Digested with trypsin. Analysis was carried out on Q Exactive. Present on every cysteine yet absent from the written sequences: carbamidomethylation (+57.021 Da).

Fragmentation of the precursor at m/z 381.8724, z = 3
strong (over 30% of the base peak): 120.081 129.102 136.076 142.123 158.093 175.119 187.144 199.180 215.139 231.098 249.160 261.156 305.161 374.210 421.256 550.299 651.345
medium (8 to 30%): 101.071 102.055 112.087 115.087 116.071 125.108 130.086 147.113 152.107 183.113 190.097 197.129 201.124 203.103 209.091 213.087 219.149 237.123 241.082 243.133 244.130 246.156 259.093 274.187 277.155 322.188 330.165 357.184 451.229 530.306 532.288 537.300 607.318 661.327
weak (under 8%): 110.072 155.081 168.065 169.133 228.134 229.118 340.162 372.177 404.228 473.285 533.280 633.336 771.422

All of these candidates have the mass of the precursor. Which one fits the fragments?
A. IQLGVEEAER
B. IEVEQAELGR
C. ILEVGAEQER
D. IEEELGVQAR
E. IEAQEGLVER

Answer D: IEEELGVQAR.

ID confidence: 0.99
Identified fragments:
immonium Q: 101.071
immonium E: 102.055
immonium R-NH3: 112.087
y1-NH3: 158.093
y1: 175.119
a2: 215.139
b2: 243.133
y2: 246.156
y3-NH3: 357.184
b3: 372.177
y3: 374.210
y4: 473.285
y5: 530.306